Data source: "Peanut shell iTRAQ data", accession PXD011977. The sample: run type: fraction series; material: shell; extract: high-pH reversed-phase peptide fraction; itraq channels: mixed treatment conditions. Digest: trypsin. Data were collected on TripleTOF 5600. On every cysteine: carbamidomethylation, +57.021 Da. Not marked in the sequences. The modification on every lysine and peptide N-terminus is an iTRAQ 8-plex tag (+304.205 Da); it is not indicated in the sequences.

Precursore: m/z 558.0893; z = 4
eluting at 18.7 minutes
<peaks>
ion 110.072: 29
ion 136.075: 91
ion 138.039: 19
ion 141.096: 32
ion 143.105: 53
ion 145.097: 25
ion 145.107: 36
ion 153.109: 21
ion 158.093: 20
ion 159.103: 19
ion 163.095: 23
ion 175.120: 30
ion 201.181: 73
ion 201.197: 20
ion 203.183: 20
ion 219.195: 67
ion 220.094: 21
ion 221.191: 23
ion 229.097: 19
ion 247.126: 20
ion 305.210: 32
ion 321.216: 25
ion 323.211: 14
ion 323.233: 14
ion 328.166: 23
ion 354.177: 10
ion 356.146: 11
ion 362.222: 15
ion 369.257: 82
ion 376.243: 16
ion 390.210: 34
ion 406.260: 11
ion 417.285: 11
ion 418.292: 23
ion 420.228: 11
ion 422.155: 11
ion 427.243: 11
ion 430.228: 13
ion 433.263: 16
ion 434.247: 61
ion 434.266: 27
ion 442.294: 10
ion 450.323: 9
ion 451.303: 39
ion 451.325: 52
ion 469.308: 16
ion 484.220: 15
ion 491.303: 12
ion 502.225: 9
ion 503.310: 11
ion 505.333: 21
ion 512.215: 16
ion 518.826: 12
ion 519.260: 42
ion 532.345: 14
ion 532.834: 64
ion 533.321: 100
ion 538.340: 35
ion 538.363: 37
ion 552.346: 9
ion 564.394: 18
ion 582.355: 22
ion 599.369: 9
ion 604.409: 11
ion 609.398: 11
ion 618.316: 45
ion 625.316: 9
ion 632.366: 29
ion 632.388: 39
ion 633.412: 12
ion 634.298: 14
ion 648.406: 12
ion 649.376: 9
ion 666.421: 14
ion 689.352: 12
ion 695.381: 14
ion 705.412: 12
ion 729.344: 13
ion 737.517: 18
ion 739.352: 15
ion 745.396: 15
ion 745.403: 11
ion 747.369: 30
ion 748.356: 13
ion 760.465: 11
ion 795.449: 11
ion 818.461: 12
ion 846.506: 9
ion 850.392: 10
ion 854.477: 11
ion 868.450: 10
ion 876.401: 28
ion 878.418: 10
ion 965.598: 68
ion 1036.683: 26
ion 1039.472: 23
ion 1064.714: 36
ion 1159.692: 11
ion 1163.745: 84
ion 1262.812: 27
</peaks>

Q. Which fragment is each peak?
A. b5 (1163.745) | b1++ (369.257) | b3 (965.598) | b4++ (532.834) | y1 (451.325) | b4 (1064.714) | y2 (538.340) | cleaved tag (305.210) | b6 (1262.812) | a4 (1036.683) | internal-PMV (328.166) | b5++ (582.355) | b1 (737.517) | y3 (666.421) | internal-LSTQ (430.228) | y3-H2O (648.406) | y5 (854.477) | b10++ (846.506) | y3-NH3 (649.376)

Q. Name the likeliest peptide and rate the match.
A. KPMVVVLSTQSK - 99%

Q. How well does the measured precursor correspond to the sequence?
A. Calc. m/z 558.0996, error -18.5 ppm.

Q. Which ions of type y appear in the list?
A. y1, y2, y3 and y5.